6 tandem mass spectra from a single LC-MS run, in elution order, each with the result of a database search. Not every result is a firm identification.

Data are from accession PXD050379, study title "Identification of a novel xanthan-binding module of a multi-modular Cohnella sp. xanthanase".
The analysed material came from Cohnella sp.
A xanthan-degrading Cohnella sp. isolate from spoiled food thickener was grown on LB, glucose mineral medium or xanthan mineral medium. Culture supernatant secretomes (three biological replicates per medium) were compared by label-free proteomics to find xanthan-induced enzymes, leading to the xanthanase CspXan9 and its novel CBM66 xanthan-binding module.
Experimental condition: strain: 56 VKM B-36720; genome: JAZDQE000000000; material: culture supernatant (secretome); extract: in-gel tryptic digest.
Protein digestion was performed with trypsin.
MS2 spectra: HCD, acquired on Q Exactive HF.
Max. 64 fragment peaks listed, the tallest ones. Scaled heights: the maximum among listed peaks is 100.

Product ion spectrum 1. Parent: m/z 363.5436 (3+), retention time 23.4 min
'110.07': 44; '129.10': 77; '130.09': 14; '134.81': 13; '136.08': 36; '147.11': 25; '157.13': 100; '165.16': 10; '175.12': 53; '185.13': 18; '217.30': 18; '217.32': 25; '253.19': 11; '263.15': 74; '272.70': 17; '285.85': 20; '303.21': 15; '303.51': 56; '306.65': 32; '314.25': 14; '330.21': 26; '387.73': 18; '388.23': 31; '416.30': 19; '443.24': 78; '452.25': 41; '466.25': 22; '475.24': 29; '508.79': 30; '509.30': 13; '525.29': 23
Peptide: ALEDDKIKR with an M+1 precursor, probability 99%
Protein match: ABC transporter substrate-binding protein (KB449_03590, A0ABT6TB83)
Peaks accounted for:
* 175.12 = y1
* 303.21 = y2
* 416.30 = y3
* 272.70 = y4^2+
* 330.21 = y5^2+
* 387.73 = y6^2+
* 452.25 = y7^2+
* 508.79 = y8^2+
* 185.13 = b2
* 443.24 = y7-H2O^2+
* 157.13 = a2
* 388.23 = y6^2+ isotope

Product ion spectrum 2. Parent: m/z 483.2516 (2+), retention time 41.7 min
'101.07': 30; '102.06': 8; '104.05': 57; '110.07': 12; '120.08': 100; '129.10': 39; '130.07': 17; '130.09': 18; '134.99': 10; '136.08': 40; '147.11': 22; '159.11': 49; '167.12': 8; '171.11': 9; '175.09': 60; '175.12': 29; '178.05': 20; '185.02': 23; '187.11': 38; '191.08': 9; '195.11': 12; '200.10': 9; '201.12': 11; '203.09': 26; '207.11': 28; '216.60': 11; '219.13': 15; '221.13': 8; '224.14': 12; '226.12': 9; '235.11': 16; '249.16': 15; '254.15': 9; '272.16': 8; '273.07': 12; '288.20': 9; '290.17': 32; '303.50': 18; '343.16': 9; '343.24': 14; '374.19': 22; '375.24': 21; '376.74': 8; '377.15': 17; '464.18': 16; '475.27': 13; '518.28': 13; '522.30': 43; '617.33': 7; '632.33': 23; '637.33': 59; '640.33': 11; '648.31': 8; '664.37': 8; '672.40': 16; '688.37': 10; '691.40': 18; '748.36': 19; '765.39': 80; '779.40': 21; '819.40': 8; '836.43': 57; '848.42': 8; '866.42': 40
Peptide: QAQDFSLR with an M+1 precursor, probability 99%
Protein match: DNA gyrase subunit A (gyrA, A0A3D9KAU1)
Peaks accounted for:
* 175.12 = y1
* 288.20 = y2
* 375.24 = y3
* 522.30 = y4
* 637.33 = y5
* 765.39 = y6
* 836.43 = y7
* 200.10 = b2
* 748.36 = y6-NH3
* 374.19 = y6-H2O^2+
* 819.40 = y7-NH3
* 101.07 = a1
* 120.08 = immonium F

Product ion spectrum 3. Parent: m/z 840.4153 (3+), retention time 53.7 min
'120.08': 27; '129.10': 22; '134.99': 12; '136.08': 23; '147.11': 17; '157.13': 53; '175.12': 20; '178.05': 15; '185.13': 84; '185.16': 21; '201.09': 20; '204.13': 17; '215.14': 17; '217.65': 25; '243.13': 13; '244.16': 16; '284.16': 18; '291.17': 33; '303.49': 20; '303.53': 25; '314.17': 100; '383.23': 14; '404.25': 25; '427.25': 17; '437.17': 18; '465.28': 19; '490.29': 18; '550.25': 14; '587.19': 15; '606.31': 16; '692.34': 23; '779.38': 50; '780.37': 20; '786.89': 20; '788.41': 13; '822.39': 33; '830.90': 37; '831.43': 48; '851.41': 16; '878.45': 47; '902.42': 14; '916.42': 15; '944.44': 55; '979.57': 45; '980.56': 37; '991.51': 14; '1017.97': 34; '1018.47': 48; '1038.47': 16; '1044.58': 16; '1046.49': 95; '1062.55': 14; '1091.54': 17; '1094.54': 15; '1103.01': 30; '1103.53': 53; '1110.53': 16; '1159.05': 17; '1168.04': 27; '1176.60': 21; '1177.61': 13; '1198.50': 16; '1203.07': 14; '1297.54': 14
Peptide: LAELGFGEEAMGHNAIVSGFQGQR with an M+1 precursor, probability 99%
Protein match: L-fucose isomerase (fucI, A0ABT6TFW0)
Peaks accounted for:
* 175.12 = y1
* 692.34 = y6
* 779.38 = y7
* 878.45 = y8
* 1062.55 = y10
* 1176.60 = y11
* 786.89 = y15^2+
* 851.41 = y16^2+
* 944.44 = y18^2+
* 1017.97 = y19^2+
* 1046.49 = y20^2+
* 1103.01 = y21^2+
* 1203.07 = y23^2+
* 185.13 = b2
* 314.17 = b3
* 427.25 = b4
* 1159.05 = y22-NH3^2+
* 157.13 = a2
* 201.09 = int(AE)
* 215.14 = int(EL-CO)
* 243.13 = int(EL)
* 120.08 = immonium F
* 1018.47 = y19^2+ isotope

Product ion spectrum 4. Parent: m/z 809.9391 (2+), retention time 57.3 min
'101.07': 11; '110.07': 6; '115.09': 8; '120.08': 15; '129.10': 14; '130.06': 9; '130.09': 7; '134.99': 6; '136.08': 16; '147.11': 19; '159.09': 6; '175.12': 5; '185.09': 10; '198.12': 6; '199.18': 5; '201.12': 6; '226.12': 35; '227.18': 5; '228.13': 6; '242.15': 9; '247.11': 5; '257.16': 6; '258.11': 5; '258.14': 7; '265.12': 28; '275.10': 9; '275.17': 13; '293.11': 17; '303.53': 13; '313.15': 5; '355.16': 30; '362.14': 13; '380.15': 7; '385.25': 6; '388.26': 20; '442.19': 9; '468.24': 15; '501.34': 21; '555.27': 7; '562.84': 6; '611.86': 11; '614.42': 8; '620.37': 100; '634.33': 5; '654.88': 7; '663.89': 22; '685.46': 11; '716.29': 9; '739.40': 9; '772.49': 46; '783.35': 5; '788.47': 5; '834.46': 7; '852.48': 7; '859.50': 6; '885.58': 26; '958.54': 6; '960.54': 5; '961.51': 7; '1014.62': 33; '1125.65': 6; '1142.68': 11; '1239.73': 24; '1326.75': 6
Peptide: unknown

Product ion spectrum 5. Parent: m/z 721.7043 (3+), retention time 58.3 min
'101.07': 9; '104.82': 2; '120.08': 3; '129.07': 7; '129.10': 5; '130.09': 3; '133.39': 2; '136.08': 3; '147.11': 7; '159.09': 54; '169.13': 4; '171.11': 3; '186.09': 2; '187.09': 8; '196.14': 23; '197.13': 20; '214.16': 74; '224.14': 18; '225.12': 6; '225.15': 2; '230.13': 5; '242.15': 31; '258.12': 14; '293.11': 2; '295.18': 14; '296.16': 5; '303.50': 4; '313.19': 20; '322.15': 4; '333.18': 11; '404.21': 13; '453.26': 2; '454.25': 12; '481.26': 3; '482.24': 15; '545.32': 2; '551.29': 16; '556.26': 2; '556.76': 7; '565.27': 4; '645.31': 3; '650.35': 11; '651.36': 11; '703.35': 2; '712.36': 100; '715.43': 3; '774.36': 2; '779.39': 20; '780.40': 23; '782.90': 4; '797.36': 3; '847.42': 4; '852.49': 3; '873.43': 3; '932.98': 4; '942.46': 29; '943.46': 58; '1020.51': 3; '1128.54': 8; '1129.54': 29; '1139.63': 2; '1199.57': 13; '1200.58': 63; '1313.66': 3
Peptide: IGQGIEFDYSTVHAVWALR with an M+1 precursor, probability 50% / IGQGIEFDYSTVHAVWAIR with an M+1 precursor, probability 10% / IGQ(+0.98)GIEFDYSTVHAVWAIR, probability 5% / something else, probability 35%
Peaks accounted for, taking the likeliest candidate:
* 545.32 = y4
* 715.43 = y6
* 852.49 = y7
* 1139.63 = y10
* 782.90 = y13^2+
* 847.42 = y14^2+
* 171.11 = b2
* 101.07 = immonium Q
* 120.08 = immonium F
* 136.08 = immonium Y
* 159.09 = immonium W

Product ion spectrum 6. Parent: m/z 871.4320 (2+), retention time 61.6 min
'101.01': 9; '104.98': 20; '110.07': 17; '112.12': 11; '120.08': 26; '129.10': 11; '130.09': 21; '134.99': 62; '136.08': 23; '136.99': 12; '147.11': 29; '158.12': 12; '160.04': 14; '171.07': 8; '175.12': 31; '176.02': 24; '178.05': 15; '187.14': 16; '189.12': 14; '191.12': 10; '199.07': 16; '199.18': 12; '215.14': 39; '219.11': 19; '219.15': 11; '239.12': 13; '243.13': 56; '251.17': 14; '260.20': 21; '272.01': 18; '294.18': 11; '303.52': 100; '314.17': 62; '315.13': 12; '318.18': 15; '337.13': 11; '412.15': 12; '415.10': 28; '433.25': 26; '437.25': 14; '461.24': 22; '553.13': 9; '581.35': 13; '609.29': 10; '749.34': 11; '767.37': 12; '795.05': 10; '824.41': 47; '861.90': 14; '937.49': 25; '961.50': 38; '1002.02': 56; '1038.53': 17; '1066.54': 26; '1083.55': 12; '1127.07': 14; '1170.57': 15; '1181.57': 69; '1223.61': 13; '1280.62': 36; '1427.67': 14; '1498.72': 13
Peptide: IEAFVDELSNWYVR with an M+1 precursor, probability 99%
Protein match: Isoleucine--tRNA ligase (ileS, A0ABT6TJS1)
Peaks accounted for:
* 175.12 = y1
* 437.25 = y3
* 824.41 = y6
* 937.49 = y7
* 1066.54 = y8
* 1181.57 = y9
* 1280.62 = y10
* 1427.67 = y11
* 1498.72 = y12
* 243.13 = b2
* 314.17 = b3
* 461.24 = b4
* 215.14 = a2
* 318.18 = int(AFV)
* 120.08 = immonium F
* 136.08 = immonium Y